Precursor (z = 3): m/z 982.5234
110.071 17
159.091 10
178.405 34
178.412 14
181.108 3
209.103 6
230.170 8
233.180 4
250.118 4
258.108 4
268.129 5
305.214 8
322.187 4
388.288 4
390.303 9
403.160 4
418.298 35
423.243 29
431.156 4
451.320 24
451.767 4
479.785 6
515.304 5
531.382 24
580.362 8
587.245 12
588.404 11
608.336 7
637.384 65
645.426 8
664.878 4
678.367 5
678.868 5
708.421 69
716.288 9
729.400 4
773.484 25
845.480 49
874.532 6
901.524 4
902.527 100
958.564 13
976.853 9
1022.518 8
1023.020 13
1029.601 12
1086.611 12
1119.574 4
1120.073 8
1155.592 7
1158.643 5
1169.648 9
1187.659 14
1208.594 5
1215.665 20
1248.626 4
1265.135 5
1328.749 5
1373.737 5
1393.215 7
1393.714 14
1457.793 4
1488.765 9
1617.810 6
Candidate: [+304.2071]-LLGGQEPSTWDELGEALHAGEK[+304.2071]
Conf.: 0.99
Runners-up: -
Modifications: a TMTpro tag on the N-terminus and a TMTpro tag on K22; Chemical formula: C118[13C]14H207N29[15N]4O42; Precursor error: +1.9 ppm; Bond coverage: 20 of 21; Stretches of unproven order: P7-S8
Ions assigned:
- immonium H, 110.071
- immonium W, 159.091
- internal-HA-CO, 181.108
- internal-HA, 209.103
- internal-QE, 258.108
- intact tag, 305.214
- internal-ALH, 322.187
- a1, 390.303
- internal-TWD, 403.160
- b1, 418.298
- y5^2, 423.243
- internal-WDE, 431.156
- y1, 451.320
- y6^2, 479.785
- y7^2, 515.304
- b2, 531.382
- y2, 580.362
- internal-PSTWD, 587.245
- b3, 588.404
- y9^2, 608.336
- y3, 637.384
- b4, 645.426
- y10^2, 664.878
- y4, 708.421
- internal-PSTWDE, 716.288
- y11^2, 729.400
- b5, 773.484
- y5, 845.480
- a6, 874.532
- b6, 902.527
- y6, 958.564
- precursor-NH3^3, 976.853
- y16^2, 1022.518
- y16^2 13C, 1023.020
- y7, 1029.601
- b8, 1086.611
- b18^2, 1119.574
- b18^2 13C, 1120.073
- y8, 1158.643
- b9-H2O, 1169.648
- b9, 1187.659
- y9, 1215.665
- y10, 1328.749
- b10, 1373.737
- y11, 1457.793
- b11, 1488.765
- b12, 1617.810

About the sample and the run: This sample is of Homo sapiens origin. Protease for the digest: trypsin. Peptides were fragmented with HCD and the spectra were recorded on Orbitrap Fusion Lumos.